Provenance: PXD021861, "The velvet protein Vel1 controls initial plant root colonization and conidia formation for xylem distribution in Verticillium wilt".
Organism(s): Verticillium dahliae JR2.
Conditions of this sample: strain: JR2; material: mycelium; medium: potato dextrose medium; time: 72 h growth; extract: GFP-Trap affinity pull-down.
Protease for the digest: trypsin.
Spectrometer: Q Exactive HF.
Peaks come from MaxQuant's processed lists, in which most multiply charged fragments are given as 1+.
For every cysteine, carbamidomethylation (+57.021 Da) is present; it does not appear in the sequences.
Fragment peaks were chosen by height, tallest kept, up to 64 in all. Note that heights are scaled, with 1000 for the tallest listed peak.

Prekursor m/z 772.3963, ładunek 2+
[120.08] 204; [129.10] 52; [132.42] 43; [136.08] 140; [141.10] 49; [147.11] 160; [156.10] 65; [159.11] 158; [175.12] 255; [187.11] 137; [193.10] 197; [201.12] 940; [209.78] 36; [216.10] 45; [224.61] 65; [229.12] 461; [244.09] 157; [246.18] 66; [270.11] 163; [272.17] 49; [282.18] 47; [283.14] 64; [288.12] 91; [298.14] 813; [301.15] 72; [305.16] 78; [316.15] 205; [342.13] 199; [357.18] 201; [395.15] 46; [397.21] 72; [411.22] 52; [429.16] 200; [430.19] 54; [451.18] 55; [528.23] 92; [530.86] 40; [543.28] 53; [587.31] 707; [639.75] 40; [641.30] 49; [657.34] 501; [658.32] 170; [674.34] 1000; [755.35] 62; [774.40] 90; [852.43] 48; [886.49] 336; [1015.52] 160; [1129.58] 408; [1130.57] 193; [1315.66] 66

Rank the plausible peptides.
* DISVNELVSPEDVK (prob. 0.99)

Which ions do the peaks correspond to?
[(147.11, "y1"), (246.18, "y2"), (587.31, "y5"), (674.34, "y6"), (886.49, "y8"), (1015.52, "y9"), (1129.58, "y10"), (1315.66, "y12"), (229.12, "b2"), (316.15, "b3"), (129.10, "y1-H2O"), (298.14, "b3-H2O"), (397.21, "b4-H2O"), (201.12, "a2"), (159.11, "int. SV-CO"), (187.11, "int. SV"), (216.10, "int. NE-CO"), (244.09, "int. NE"), (283.14, "int. SVN-H2O"), (301.15, "int. SVN"), (342.13, "int. PED"), (357.18, "int. NEL"), (429.16, "int. SPED"), (430.19, "int. SVNE")]

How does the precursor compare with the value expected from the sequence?
Theoretical m/z 772.3961; mass error +0.2 ppm.

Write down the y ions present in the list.
y1, y2, y5, y6, y8, y9, y10 and y12.

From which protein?
Protein SDS23 (BJF96_g9021, A0AA45AIG1), residues 100 to 113; number of other genes with the same peptide: 1.

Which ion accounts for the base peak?
The m/z 674.34 peak is y6, meaning the last 6 residues (SPEDVK), charge 1+.